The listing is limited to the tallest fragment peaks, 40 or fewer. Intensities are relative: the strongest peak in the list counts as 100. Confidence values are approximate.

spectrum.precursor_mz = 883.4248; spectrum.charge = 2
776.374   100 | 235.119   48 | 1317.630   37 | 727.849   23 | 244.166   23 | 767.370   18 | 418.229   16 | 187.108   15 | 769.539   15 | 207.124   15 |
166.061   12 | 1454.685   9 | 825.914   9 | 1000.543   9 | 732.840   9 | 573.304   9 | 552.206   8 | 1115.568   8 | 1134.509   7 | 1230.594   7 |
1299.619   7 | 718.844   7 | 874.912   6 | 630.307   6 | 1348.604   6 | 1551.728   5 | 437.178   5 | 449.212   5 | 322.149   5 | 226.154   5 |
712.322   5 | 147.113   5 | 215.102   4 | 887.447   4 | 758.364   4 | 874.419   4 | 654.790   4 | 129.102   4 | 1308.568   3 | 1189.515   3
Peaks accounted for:
147.113	y(1) +K
244.166	y(2) +P
418.229	y(4) +SS
630.307	y(6) +PD
887.447	y(8) +TR
1000.543	y(9) +I
1115.568	y(10) +D
1230.594	y(11) +D
1317.630	y(12) +S
1454.685	y(13) +H
727.849	y(13)²⁺
1551.728	y(14) +P
776.374	y(14)²⁺
825.914	y(15)²⁺ +V
215.102	b(2) +DV
449.212	b(4) +PH
1348.604	b(12)
129.102	y(1)-H2O
226.154	y(2)-H2O
1299.619	y(12)-H2O
718.844	y(13)-H2O²⁺
767.370	y(14)-H2O²⁺
187.108	a(2)
874.419	prec-H2O²⁺
874.912	prec-NH3²⁺
207.124	PH-CO internal
235.119	PH internal
322.149	PHS internal
437.178	PHSD internal
552.206	PHSDD internal
Ranked matches:
* DVPHSDDITRPDSSPK	confident, 99%
Molecular formula: C73H116N22O29
Matched intensity: 86%
Cleavages seen: 12 of 15
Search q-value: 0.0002
Precursor neutral mass: 1764.835 Da

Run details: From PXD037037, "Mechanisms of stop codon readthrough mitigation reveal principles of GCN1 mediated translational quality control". Species listed for the study: Caenorhabditis elegans and Homo sapiens. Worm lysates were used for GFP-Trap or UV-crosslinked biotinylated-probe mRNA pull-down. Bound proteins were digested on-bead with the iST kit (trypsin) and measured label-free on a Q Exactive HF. Proteins were subjected to digestion with trypsin. Fragment spectra were generated by HCD and measured on Q Exactive HF.